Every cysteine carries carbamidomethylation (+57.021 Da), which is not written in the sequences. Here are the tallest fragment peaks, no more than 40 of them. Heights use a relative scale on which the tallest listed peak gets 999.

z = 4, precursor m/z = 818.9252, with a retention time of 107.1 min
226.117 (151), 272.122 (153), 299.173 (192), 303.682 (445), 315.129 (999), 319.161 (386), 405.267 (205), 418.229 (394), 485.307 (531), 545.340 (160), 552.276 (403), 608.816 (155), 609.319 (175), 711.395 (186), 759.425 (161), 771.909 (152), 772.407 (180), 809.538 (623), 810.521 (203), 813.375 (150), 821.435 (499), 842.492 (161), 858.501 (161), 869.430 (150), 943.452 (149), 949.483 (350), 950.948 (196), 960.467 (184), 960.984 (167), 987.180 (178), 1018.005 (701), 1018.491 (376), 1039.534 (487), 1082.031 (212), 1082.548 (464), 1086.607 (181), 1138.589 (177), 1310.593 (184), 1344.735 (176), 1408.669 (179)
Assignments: 319.161 is y3; 418.229 is y4; 1408.669 is y12; 1018.005 is y18++; 1138.589 is y20++; 772.407 is y28++++; 315.129 is b3; 272.122 is int(EAA); 299.173 is int(AIN)
Assignment: GEQLEAAINALKN(deam)GEVLLVENTRFEDVDGK (prob. 35%); alternatively GEQLEAAINALKNGEVLLVEN(deam)TRFEDVDGK (prob. 15%)
The site of the modification is ambiguous.
Observed mass: 3271.672 Da

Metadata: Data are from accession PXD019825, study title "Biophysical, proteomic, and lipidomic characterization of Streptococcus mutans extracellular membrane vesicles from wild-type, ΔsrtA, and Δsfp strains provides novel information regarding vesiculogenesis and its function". Organism: Streptococcus mutans serotype C. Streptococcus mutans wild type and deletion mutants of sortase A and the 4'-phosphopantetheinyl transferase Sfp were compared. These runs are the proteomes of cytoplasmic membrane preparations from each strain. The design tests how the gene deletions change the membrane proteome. Conditions of this sample: material: cytoplasmic membrane; medium: Terleckyj defined medium; genotype: wild type. Protease used: trypsin. Acquisition instrument: Q Exactive HF.